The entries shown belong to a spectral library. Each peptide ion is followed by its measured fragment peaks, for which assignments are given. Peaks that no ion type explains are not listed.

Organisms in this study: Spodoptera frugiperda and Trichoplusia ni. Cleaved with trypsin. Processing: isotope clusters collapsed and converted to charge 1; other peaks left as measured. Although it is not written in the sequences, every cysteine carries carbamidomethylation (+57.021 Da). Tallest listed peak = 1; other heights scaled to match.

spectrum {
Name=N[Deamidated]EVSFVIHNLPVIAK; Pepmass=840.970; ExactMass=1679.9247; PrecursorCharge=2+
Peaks
129.102/0.192 (y1-H2O)
147.113/0.198 (y1)
217.082/0.102 (a2)
218.150/0.533 (y2)
245.077/0.688 (b2)
331.233/0.352 (y3)
344.146/0.217 (b3)
413.166/0.195 (b4-H2O)
431.179/0.168 (b4)
527.356/0.674 (y5)
560.238/0.254 (b5-H2O)
677.319/0.155 (b6)
754.486/0.406 (y7)
891.542/1.000 (y8)
1004.629/0.793 (y9)
1041.500/0.361 (b9)
1103.695/0.508 (y10)
1154.578/0.910 (b10)
1337.794/0.540 (y12)
1680.926/0.868 (precursor)
}
Match probability: 99%